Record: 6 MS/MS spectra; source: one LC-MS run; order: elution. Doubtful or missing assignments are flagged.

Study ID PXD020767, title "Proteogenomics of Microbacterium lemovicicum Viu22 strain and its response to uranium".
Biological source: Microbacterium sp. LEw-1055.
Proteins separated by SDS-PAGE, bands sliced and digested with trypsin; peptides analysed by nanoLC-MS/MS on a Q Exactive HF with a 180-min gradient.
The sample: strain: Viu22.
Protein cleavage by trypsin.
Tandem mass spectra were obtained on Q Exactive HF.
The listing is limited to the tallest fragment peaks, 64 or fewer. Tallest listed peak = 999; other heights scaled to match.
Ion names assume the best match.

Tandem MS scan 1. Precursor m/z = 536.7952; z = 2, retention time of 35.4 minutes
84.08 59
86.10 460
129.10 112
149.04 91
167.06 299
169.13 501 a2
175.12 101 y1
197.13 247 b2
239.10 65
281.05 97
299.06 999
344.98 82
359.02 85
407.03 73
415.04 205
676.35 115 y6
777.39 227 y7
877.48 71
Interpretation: VPVTTAMTPR (prob. 0.90)
Theoretical neutral mass: 1071.5747 Da
Error: +1.1 ppm
Backbone bonds with an ion: 4 of 9

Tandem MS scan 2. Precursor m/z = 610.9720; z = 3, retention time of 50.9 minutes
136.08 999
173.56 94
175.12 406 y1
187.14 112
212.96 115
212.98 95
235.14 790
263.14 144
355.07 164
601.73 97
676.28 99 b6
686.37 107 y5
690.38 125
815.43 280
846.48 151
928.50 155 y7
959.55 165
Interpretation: HTDHGQQVIENFLHR (prob. 0.90)
Theoretical neutral mass: 1829.8921 Da
Error: +1.1 ppm
Backbone bonds with an ion: 4 of 14

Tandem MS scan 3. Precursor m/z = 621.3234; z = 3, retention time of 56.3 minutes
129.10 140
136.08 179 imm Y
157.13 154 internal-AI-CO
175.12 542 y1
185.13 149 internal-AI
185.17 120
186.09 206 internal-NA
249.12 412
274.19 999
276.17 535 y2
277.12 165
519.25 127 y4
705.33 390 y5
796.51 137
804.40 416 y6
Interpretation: NTGKPVYNAIVWQDTR (prob. 0.90)
Theoretical neutral mass: 1860.9482 Da
Error: +0.1 ppm
Backbone bonds with an ion: 5 of 15

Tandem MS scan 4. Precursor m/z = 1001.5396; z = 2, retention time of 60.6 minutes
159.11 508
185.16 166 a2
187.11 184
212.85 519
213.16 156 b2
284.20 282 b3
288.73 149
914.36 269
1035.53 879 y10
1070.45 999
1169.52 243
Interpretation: IVALADAEALPAHGEAVQAR (prob. 0.60)

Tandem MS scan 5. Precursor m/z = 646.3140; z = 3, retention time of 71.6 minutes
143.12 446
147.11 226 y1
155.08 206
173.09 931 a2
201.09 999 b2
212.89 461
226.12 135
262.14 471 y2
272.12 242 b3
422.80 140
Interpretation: AEAVDGDKFC[Carbamidomethyl]ALDLAVDK (prob. 0.60)

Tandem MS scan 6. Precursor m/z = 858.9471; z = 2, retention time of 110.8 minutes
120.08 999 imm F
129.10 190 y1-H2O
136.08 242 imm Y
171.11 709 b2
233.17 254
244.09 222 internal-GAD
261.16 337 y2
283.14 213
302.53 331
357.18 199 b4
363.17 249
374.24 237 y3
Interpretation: LGADFYFTVDTIINK (prob. 0.90)
Theoretical neutral mass: 1715.8770 Da
Error: +1.5 ppm
Backbone bonds with an ion: 4 of 14